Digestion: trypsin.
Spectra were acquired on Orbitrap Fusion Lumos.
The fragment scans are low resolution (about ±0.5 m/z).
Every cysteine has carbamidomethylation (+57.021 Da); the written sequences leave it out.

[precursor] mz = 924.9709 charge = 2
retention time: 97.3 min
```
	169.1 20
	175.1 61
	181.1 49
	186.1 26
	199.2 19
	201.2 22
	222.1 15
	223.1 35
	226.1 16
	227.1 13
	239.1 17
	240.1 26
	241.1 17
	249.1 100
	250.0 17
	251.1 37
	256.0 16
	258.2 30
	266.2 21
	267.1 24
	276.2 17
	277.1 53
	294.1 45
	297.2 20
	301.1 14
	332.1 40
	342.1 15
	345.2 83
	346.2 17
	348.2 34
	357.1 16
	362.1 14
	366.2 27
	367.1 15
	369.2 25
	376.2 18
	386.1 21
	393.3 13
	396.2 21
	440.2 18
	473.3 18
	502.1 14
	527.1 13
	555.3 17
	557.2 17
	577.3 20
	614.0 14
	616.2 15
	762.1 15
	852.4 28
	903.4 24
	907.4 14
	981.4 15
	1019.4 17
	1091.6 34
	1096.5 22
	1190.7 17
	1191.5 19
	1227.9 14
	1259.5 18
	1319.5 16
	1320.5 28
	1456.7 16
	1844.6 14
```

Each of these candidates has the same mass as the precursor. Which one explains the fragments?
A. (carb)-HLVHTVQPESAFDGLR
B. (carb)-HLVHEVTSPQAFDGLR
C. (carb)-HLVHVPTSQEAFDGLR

Option B. Count the b and y ions that match: 7 for A, 11 for B and 7 for C.

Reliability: 0.85
Marked peaks: y3 345.2 | y1 175.1 | b1 181.1 | b2 294.1 | y10 1091.6 | y8 903.4 | a2 266.2 | b3-NH3 376.2 | y11 1190.7 | b2-H2O 276.2 | y13 1456.7 | b3 393.3